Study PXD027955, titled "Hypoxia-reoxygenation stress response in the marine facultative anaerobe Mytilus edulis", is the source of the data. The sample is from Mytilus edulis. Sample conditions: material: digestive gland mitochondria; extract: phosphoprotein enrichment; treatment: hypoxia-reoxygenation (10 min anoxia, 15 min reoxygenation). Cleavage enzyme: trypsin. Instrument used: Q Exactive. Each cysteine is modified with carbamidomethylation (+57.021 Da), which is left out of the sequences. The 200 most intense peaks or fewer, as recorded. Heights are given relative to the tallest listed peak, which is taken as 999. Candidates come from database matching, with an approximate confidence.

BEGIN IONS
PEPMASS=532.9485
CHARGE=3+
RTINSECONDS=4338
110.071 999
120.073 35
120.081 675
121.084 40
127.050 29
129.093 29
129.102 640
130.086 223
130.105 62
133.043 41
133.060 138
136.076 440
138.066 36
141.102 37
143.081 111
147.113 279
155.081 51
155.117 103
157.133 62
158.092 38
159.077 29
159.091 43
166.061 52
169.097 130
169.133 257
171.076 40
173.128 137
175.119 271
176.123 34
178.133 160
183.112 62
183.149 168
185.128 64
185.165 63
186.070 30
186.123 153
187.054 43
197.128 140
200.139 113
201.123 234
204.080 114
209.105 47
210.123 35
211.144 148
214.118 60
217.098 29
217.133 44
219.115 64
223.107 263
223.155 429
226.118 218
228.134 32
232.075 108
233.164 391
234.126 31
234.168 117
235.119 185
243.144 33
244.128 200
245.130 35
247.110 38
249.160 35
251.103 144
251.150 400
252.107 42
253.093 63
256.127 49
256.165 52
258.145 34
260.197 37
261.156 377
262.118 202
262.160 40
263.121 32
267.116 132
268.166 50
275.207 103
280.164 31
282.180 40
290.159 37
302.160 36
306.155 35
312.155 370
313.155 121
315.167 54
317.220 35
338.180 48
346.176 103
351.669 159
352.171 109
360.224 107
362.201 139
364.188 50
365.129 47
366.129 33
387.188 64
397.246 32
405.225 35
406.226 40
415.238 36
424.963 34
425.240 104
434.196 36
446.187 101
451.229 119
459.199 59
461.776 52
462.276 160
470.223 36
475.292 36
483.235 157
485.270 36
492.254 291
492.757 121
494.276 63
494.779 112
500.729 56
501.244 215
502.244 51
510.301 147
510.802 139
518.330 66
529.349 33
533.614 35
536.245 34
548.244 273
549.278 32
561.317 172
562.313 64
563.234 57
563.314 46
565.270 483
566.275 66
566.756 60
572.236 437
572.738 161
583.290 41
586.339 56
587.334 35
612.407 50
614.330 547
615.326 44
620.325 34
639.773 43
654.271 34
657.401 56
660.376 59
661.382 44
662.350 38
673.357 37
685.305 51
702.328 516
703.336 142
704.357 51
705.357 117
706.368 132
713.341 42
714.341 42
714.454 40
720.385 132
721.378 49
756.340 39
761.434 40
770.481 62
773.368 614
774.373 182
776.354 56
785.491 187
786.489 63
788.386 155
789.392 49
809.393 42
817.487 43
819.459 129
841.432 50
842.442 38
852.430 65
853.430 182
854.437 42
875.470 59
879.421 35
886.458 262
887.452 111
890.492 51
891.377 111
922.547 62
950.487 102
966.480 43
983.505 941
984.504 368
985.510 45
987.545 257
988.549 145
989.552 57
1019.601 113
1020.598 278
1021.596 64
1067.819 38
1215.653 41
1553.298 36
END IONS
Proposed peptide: HLSYLPLAHNFER 99%
PTMs: none
Formula: C74H109N21O19
Calculated mass: 1595.8209 Da
Share of listed intensity explained: 46%
Bond coverage: 10 of 12
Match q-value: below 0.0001
Source protein: Long-chain-fatty-acid--CoA ligase (MEDL_50360, A0A8S3U202)
Taxon: Mytilus edulis
Precursor neutral mass: 1595.824 Da
Residues whose order the peaks leave open: H1-L2, F11-E12
Marked peaks: 110.071 is immonium H, 120.081 is immonium F, 121.084 is immonium F isotope, 136.076 is immonium Y, 157.133 is int(LA-CO), 158.092 is y1-NH3, 173.128 is int(LS-CO), 175.119 is y1, 176.123 is y1 isotope, 183.112 is int(LS-H2O), 183.149 is int(LP-CO), 185.128 is int(LA), 201.123 is int(LS), 209.105 is int(AH), 211.144 is int(LP), 223.107 is int(SY-CO), 223.155 is a2, 226.118 is y3 2+, 251.103 is int(SY), 251.150 is b2, 252.107 is int(HN), 262.118 is int(NF), 263.121 is int(NF) isotope, 282.180 is int(PLA), 338.180 is b3, 346.176 is int(LSY-H2O), 351.669 is y5 2+, 352.171 is y5 2+ isotope, 364.188 is int(LSY), 387.188 is y6 2+, 451.229 is y3, 483.235 is b4-H2O, 492.254 is y8 2+, 492.757 is y8 2+ isotope, 501.244 is b4, 502.244 is b4 isotope, 548.244 is y4-NH3, 565.270 is y4, 566.275 is y4 isotope, 614.330 is b5, 685.305 is y5-NH3, 702.328 is y5, 703.336 is y5 isotope, 721.378 is y12-H2O 2+, 756.340 is y6-NH3, 773.368 is y6, 774.373 is y6 isotope, 886.458 is y7, 966.480 is y8-NH3, 983.505 is y8, 984.504 is y8 isotope, 985.510 is y8 2nd isotope